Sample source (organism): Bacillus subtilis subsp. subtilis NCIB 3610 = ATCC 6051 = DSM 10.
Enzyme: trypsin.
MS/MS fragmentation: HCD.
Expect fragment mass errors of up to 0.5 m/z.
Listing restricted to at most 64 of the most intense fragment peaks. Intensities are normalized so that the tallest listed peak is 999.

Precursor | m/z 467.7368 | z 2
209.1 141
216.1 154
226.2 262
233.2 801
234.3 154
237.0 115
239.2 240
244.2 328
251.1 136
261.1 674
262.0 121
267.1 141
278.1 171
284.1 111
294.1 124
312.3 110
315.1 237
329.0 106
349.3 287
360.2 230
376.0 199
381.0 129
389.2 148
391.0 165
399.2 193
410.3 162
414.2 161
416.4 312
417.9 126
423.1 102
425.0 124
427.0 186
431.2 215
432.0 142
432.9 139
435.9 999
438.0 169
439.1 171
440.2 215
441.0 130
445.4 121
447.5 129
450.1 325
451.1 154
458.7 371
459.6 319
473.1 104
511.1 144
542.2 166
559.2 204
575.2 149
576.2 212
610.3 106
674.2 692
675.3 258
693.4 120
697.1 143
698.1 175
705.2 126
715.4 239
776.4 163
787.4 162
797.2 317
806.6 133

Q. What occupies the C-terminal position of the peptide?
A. Lysine (K).

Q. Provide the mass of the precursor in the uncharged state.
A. 933.459 Da [(m/z − 1.00728) × 2].

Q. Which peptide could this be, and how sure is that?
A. M[+15.9949]LDQAVNK
Certainty: secure, 99%
Lower-ranked matches: none

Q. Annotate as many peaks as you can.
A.
- a2, 233.2
- y2 or b2, 261.1
- y3, 360.2
- b3, 376.0
- y4-NH3, 414.2
- y4, 431.2
- precursor-H2O^2+, 458.7
- y5, 559.2
- b5, 575.2
- y6 or b6, 674.2
- y7, 787.4

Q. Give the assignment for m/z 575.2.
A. Peak at m/z 575.2, assigned b5: the first 5 residues (MLDQA), charge 1+.

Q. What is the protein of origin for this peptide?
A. Uncharacterized protein YobJ (yobJ, O34774), residues 127 to 134.

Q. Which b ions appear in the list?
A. b3 and b5.

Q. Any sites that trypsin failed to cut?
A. None were missed.